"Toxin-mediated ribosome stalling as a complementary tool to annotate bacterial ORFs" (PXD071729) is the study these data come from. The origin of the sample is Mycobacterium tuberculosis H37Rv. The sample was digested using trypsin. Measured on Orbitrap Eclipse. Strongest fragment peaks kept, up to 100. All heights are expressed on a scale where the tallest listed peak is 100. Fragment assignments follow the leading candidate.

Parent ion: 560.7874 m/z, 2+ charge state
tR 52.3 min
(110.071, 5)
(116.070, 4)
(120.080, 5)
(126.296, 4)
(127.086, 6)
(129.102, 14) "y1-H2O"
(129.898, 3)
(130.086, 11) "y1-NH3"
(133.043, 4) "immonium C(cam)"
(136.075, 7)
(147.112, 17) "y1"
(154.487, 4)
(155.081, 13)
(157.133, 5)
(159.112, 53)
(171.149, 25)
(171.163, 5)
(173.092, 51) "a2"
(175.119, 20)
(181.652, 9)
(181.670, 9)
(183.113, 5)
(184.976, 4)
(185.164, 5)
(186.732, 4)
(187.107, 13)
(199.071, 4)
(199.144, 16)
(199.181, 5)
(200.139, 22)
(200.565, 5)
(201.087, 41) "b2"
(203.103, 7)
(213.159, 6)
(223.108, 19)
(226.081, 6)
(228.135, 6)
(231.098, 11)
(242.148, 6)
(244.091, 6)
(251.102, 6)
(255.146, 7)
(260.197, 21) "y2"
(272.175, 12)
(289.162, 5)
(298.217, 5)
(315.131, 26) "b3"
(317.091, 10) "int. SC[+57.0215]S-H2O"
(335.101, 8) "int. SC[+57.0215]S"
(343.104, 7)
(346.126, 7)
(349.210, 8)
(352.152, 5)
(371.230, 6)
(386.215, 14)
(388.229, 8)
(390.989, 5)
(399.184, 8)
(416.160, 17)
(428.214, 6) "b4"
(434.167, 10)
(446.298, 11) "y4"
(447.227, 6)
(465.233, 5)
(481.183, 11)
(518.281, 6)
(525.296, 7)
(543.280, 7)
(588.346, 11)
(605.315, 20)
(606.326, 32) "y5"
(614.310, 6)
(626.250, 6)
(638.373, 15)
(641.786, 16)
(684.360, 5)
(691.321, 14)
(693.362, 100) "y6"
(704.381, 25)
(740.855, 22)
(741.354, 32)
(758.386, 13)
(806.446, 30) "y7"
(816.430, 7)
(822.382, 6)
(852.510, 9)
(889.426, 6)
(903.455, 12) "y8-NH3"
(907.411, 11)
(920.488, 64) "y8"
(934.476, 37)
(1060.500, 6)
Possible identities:
* AENLSC[+57.0215]SVIK, 0.99
Precursor error: +0.7 ppm; Matched intensity: 38%; Bonds covered: 7 of 9; Protein match: Possible glycosyl hydrolase (Rv1096, O53444); Location: 38-47; Measured neutral mass: 1119.560 Da